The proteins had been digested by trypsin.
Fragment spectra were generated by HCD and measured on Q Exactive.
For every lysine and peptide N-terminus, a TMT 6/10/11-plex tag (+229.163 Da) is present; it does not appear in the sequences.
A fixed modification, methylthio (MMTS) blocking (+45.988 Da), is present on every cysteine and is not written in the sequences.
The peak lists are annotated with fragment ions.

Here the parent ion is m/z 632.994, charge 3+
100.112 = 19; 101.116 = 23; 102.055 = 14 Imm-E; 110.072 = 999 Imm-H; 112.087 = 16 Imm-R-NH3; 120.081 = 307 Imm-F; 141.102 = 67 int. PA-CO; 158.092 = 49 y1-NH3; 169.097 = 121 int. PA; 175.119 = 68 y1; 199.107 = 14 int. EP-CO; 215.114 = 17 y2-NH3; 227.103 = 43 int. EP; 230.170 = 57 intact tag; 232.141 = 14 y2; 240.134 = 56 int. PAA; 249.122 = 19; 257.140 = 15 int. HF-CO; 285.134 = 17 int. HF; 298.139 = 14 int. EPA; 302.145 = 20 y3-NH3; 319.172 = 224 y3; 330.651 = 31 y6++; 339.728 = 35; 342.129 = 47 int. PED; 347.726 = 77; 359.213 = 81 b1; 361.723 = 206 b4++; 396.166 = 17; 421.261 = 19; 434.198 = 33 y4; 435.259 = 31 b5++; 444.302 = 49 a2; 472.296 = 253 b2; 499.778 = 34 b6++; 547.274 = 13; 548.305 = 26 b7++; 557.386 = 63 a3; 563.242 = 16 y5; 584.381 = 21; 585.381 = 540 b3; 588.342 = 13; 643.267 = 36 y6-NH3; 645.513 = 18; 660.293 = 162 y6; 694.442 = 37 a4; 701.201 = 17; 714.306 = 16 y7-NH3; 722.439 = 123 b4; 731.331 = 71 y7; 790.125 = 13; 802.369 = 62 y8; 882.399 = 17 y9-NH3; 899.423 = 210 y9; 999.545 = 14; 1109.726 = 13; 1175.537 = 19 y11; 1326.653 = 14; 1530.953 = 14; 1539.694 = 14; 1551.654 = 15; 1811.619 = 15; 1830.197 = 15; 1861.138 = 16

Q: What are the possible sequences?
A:
1) ELLHFEPAAPEDSGR - 99%

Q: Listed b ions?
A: b1, b2, b3, b4, b5, b6 and b7.